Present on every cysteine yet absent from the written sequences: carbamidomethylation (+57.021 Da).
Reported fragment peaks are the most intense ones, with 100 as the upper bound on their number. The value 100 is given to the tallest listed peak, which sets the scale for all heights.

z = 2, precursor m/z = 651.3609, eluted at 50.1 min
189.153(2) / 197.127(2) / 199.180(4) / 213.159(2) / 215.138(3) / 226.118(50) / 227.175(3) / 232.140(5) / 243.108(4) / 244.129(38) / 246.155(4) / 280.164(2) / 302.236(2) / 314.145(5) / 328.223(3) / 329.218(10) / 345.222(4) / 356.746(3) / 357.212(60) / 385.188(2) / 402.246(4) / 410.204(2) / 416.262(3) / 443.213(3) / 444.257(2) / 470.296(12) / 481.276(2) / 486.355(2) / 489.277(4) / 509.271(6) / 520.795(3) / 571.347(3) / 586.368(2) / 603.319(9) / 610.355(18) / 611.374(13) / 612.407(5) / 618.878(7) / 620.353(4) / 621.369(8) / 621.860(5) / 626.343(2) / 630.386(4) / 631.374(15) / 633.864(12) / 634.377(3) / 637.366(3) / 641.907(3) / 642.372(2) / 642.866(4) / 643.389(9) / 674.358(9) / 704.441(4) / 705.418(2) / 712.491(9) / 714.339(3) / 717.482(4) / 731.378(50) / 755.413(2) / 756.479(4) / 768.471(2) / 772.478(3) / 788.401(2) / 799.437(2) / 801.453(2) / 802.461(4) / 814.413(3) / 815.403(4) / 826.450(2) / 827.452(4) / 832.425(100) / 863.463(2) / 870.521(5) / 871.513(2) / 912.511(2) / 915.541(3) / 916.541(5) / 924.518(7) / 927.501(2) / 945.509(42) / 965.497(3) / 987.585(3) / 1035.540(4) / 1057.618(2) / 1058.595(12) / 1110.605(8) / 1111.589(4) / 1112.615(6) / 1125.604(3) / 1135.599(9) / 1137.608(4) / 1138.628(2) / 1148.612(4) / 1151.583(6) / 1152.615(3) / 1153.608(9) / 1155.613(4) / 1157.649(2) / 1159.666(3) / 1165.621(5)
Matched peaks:
232.140: y2
345.222: y3
402.246: y4
489.277: y5
603.319: y6
674.358: y7
731.378: y8
832.425: y9
945.509: y10
1058.595: y11
244.129: b2
357.212: b3
470.296: b4
571.347: b5
814.413: y9-18
815.403: y9-17
927.501: y10-18
520.795: y11-18^2+
226.118: b2-18
610.355: b6-18
329.218: a3
197.127: internal IT-18
199.180: internal LI-28
213.159: internal VL
215.138: internal IT
227.175: internal LI
243.108: internal GAN
328.223: internal LIT
Possible peptides:
  (+43.01)-TVLITGANSGLGR, near certain, 99%
Modifications: carbamylation on the N-terminus
Molecular formula: C54H96N18O19
Calculated monoisotopic mass: 1300.7099 Da
Mass error: -2.0 ppm
Intensity explained: 61%
Protein match: Retinol dehydrogenase 14 (RDH14, Q9HBH5)
Protein's organism: Homo sapiens
Precursor neutral mass: 1300.707 Da

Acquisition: The analysed material came from Homo sapiens. The sample: strain: BT-474; material: cultured breast cancer cells; extract: full proteome, hydrophilic strong anion exchange fractionation; fraction: 1. Digested with trypsin. How were the ions fragmented? By HCD.